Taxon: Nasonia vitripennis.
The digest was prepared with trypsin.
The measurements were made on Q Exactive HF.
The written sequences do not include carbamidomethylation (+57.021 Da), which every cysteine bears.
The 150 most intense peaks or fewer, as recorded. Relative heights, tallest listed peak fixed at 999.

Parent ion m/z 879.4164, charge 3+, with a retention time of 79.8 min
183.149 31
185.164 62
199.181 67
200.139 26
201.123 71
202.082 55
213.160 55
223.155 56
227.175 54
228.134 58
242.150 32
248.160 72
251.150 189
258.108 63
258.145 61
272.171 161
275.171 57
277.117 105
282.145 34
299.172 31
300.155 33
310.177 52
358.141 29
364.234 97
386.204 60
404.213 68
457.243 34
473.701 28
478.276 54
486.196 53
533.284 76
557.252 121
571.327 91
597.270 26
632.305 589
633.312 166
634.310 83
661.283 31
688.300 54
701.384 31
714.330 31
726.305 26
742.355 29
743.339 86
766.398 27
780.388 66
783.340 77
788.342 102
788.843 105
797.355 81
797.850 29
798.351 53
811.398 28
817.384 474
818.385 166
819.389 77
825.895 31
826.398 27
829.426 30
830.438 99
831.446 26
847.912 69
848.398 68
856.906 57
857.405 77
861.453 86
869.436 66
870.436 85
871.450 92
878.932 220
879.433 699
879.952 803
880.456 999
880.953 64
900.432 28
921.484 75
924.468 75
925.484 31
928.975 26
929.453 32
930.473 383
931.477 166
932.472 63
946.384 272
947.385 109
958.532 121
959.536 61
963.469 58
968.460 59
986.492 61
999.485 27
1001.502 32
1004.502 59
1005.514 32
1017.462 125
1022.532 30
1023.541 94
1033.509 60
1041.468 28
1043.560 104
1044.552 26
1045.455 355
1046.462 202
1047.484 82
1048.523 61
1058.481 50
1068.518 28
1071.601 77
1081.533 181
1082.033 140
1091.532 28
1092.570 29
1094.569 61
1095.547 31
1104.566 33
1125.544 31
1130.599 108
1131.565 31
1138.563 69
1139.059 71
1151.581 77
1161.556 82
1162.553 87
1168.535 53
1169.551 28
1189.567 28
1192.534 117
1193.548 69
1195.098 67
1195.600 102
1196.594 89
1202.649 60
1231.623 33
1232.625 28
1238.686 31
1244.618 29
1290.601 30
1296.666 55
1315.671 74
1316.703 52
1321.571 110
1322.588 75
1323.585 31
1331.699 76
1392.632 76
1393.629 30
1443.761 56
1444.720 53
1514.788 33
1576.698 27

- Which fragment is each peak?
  [(275.171, "y2 +QK"), (404.213, "y3 +E"), (632.305, "y5 +PM"), (817.384, "y7 +GQ"), (930.473, "y8 +L"), (1043.560, "y9 +I"), (1130.599, "y10 +S"), (1244.618, "y11 +N"), (1315.671, "y12 +A"), (1444.720, "y13 +E"), (726.305, "b7"), (783.340, "b8 +G"), (946.384, "b9 +Y"), (473.701, "b9++"), (1045.455, "b10 +V"), (1192.534, "b11 +F"), (1321.571, "b12 +E"), (661.283, "b12++"), (1392.632, "b13 +A"), (797.355, "b15++ +NS"), (258.145, "y2-NH3"), (386.204, "y3-H2O"), (742.355, "y6-H2O"), (743.339, "y6-NH3"), (788.342, "b15-H2O++"), (1017.462, "a10"), (299.172, "internal-LGQ"), (358.141, "internal-PME"), (633.312, "y5 iso1"), (634.310, "y5 iso2"), (788.843, "b15-H2O++ iso1"), (797.850, "b15++ iso1"), (798.351, "b15++ iso2"), (818.385, "y7 iso1"), (819.389, "y7 iso2"), (931.477, "y8 iso1"), (932.472, "y8 iso2"), (947.385, "b9 iso1"), (1046.462, "b10 iso1"), (1393.629, "b13 iso1")]

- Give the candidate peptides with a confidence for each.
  {"TSHGDDLGYVFEANSILGQPMEQK": "99%"}

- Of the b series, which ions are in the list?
  b7, b8, b9, b10, b11, b12, b13 and b15.